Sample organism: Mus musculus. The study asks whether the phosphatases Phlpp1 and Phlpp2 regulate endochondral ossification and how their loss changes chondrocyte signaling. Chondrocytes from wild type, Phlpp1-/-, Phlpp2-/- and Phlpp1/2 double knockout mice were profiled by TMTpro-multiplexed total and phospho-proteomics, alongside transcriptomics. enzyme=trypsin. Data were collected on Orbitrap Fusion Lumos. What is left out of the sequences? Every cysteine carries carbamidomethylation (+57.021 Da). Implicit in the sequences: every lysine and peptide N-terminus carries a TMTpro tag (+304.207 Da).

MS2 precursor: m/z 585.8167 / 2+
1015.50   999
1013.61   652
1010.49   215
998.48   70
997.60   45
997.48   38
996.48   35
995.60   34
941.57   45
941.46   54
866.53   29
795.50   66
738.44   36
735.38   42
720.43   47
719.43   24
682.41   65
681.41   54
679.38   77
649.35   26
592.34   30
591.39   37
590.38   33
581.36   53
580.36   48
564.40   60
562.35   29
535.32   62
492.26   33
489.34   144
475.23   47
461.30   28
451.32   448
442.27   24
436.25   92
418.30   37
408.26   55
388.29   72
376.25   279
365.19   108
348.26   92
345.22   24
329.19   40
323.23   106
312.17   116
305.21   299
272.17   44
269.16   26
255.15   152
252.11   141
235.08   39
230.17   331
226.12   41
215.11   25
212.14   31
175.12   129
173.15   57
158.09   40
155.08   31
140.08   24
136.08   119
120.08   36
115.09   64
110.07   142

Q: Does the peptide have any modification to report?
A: No modifications to list.

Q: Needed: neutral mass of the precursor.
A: It is 1169.619 Da, since (m/z − 1.00728) × 2 gives that value.

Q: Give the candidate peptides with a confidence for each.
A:
1) MVGSYGPR: 0.99

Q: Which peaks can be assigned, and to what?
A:
| m/z | ion |
|---|---|
| 136.08 | imm Y |
| 158.09 | y1-NH3 |
| 175.12 | y1 |
| 255.15 | y2-NH3 |
| 272.17 | y2 |
| 305.21 | whole tag |
| 312.17 | y3-NH3 |
| 329.19 | y3 |
| 408.26 | a1 |
| 436.25 | b1 |
| 475.23 | y4-NH3 |
| 492.26 | y4 |
| 535.32 | b2 |
| 592.34 | b3 |
| 679.38 | b4 |
| 735.38 | y7 |